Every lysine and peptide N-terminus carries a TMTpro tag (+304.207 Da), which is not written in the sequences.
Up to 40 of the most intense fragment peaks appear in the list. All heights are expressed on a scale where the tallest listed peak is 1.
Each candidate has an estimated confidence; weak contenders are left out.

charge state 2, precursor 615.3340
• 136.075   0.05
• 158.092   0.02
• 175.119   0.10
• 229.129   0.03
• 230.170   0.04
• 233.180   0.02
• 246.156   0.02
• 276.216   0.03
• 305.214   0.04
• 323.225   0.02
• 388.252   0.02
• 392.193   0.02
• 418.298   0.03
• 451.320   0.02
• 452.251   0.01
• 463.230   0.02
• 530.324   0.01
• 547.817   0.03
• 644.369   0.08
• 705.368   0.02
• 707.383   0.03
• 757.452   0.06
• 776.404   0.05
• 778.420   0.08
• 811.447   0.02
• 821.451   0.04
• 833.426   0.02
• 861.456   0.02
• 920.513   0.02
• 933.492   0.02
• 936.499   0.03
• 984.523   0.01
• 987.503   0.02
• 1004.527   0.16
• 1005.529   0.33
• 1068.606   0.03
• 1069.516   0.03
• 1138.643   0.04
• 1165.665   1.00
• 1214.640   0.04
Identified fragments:
175.119	y1
246.156	y2
707.383	y6
778.420	y7
452.251	b1
821.451	b5
984.523	b6
158.092	y1-NH3
229.129	y2-NH3
392.193	y3-NH3
530.324	b3-CH4SO
644.369	b4-CH4SO
757.452	b5-CH4SO
920.513	b6-CH4SO
136.075	Imm-Y
305.214	cleaved tag
Top hit: M(+15.99)AANLYAR [high, 99%]
Mods: oxidation on M1
Bond coverage: 5 of 7
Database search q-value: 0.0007
Source protein: Coatomer subunit beta (Copb1, Q9JIF7)
Position in protein: 891-898
Organism: Mus musculus
Observed mass: 1228.653 Da
Cleavage: one end was not made by the enzyme

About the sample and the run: Sample from Mus musculus. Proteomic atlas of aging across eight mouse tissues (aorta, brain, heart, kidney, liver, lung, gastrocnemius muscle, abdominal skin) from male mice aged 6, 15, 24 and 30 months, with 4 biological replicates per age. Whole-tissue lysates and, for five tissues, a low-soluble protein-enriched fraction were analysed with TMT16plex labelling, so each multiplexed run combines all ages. Digested with trypsin. Measured on Orbitrap Fusion Lumos.